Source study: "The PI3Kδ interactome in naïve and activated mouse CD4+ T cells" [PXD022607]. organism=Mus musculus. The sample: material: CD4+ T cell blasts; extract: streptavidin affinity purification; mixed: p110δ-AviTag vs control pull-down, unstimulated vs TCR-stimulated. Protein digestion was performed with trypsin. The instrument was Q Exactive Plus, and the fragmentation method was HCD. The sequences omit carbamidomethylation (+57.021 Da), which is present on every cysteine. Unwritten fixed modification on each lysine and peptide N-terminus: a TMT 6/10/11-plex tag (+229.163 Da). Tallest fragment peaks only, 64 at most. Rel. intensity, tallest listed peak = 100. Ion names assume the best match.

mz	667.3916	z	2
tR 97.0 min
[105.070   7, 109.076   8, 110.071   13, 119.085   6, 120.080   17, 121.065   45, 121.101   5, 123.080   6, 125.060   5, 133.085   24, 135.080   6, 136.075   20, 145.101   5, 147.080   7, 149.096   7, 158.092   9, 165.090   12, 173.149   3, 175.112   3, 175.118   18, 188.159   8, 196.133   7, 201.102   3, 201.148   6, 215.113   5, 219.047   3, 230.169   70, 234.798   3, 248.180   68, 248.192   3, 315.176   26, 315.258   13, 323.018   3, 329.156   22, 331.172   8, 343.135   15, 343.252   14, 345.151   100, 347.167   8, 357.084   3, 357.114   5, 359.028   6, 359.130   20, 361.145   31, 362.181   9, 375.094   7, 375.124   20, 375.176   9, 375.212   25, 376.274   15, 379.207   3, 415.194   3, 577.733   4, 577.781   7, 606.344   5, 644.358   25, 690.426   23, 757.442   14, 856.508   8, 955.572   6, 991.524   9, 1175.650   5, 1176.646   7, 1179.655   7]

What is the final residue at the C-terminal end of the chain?
Arginine [R].

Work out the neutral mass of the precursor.
1332.769 Da; that is (m/z − 1.00728) times 2.

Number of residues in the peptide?
Peptide length = 9 residues.

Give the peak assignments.
Imm-F 120.080, y1-17 158.092, y1 175.118, y2-17 215.113, tag ion 230.169, a1 315.258, b1 343.252, y3-17 362.181, y3 379.207, b3 644.358, y6 690.426, b4 757.442, b5 856.508, b6 955.572, y8 991.524

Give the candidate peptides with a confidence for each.
1) LWDLVVFGR (prob. 99%)

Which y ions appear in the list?
y1, y3, y6 and y8.

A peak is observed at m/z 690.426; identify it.
mz=690.426; ion=y6; description=the last 6 residues (LVVFGR), charge 1+

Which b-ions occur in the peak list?
b1, b3, b4, b5 and b6.